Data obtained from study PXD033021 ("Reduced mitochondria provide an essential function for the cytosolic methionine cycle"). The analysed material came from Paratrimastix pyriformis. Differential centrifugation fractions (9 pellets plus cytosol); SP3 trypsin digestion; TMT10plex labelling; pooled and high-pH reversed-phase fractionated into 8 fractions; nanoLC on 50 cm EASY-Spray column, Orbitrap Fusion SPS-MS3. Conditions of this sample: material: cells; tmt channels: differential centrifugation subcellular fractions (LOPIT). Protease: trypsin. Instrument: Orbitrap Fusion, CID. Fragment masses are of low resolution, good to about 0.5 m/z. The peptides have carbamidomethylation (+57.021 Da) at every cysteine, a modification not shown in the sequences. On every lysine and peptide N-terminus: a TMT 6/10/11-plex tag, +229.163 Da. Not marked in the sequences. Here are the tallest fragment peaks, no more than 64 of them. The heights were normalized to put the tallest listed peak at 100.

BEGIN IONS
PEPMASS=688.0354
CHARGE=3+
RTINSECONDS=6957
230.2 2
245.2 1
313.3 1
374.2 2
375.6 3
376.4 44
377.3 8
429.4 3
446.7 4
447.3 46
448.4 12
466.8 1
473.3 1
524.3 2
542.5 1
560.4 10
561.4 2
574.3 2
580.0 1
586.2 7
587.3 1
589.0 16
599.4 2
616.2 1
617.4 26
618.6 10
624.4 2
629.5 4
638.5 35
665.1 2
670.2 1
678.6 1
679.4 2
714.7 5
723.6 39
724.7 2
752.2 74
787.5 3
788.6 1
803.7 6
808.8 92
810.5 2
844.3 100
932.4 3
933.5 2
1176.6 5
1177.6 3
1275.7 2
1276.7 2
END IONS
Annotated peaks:
376.4,y1 +K
447.3,y2 +A
560.4,y3 +L
617.4,y4 +G
787.5,y6 +VA
473.3,b2 +NE
932.4,b6
1176.6,b8 +DE
589.0,b8(2+)
1275.7,b9 +V
638.5,b9(2+)
723.6,b11(2+) +VA
752.2,b12(2+) +G
808.8,b13(2+) +L
844.3,b14(2+) +A
429.4,y2-18
599.4,y4-18
629.5,b9-18(2+)
377.3,y1 13C
448.4,y2 13C
561.4,y3 13C
618.6,y4 13C
788.6,y6 13C
933.5,b6 13C
1177.6,b8 13C
Proposed sequence: NECGIEDEVVAGLAK (prob. 99%)
Mods: only the fixed ones; Elemental formula: C82[13C]8H150N20[15N]2O30S; Matched intensity: 91%; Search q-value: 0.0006; From protein: Cathepsin B (PAPYR_4851, A0ABQ8UJB0); Residues: 293-307; Protein's organism: Paratrimastix pyriformis; Precursor neutral mass: 2061.084 Da; Order taken from the database: N1-E2, C3-E6, D7-E8, V10-A11